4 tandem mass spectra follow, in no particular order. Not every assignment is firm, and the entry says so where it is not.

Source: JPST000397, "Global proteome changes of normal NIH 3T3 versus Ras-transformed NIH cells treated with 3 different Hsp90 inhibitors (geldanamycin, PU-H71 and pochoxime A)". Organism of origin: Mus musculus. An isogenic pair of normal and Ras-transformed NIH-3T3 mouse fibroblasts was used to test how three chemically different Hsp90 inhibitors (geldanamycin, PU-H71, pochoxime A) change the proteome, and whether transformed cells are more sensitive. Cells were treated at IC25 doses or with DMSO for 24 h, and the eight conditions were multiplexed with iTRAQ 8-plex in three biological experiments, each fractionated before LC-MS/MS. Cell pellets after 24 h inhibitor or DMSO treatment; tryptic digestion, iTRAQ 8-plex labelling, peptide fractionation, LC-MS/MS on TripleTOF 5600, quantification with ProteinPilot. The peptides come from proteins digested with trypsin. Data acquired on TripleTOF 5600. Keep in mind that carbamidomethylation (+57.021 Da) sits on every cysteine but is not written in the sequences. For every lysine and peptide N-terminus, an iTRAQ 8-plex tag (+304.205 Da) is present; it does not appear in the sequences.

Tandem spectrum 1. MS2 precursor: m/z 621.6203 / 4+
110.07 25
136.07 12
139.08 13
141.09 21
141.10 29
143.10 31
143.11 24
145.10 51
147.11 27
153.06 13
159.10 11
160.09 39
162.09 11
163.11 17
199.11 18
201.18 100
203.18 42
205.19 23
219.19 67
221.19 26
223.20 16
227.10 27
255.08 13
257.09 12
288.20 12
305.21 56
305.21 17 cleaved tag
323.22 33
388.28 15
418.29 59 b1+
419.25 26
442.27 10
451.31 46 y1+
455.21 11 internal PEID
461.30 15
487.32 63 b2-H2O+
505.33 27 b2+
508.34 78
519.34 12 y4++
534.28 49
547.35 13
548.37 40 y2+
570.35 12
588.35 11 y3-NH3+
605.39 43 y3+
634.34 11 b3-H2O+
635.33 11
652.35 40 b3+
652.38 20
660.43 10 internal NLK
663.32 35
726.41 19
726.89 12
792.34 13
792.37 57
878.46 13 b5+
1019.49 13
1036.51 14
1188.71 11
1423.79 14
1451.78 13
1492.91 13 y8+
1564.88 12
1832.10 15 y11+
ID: ISM[+15.9949]PEIDLNLKGPK
Conf.: confident, 99%
Other candidates: none in contention
Mods: oxidation on M3 | Formula: C90[13C]21H191N26[15N]3O31S | Matched intensity: 26% | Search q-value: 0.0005

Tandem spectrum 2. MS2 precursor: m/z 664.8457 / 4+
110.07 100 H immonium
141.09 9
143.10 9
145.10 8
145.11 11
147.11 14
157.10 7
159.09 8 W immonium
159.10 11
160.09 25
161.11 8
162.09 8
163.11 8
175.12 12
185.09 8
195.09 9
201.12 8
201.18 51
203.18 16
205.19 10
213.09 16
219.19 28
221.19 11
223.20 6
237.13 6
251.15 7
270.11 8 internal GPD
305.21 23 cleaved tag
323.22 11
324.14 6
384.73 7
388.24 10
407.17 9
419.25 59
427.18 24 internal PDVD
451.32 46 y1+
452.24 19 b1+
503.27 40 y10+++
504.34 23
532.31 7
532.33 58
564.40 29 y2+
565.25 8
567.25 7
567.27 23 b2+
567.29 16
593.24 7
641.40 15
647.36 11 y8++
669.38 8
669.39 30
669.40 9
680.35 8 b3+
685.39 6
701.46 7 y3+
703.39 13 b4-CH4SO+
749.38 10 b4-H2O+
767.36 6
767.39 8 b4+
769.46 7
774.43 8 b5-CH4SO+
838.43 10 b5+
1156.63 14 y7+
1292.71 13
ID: M[+15.9949]DISAPDVDVHGPDWHLK
Conf.: confident, 99%
Other candidates: none in contention
Mods: oxidation on M1 | Formula: C104[13C]14H182N30[15N]2O35S | Matched intensity: 40% | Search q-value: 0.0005

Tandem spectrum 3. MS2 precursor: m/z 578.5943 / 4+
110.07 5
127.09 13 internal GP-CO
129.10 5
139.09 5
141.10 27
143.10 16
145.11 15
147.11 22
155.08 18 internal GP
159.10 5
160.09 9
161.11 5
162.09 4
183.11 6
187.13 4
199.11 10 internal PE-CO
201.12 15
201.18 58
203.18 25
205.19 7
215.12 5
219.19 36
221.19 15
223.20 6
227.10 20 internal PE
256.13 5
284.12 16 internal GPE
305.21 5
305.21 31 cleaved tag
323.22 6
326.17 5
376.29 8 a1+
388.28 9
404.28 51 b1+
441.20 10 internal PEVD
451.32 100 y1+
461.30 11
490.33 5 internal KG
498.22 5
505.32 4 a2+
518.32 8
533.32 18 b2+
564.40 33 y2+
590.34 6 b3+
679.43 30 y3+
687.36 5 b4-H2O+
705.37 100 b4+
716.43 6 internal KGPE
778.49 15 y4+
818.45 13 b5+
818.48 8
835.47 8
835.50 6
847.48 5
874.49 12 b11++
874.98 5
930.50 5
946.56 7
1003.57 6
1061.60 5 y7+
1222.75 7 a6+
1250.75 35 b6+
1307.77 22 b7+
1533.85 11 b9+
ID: VEGDIKGPEVDIK
Conf.: possible, 50%
Other candidates: VEGDLKGPEVDIK (possible, 50%)

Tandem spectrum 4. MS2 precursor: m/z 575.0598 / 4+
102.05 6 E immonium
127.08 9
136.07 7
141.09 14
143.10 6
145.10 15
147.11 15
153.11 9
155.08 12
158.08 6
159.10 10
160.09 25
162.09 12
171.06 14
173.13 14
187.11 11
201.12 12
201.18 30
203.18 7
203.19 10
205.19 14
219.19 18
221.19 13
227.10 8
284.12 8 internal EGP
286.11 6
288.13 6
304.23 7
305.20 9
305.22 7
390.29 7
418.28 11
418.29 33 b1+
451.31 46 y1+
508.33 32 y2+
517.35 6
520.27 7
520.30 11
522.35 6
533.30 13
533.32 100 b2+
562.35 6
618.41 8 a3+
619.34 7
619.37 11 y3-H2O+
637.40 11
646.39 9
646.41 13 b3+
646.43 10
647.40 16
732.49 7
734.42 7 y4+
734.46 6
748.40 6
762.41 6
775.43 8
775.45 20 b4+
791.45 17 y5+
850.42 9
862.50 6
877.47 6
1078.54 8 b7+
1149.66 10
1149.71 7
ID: LDIETSDVSLEGPEGK
Conf.: confident, 99%
Other candidates: none in contention
Mods: only the fixed ones | Formula: C85[13C]14H165N23[15N]2O36 | Matched intensity: 37% | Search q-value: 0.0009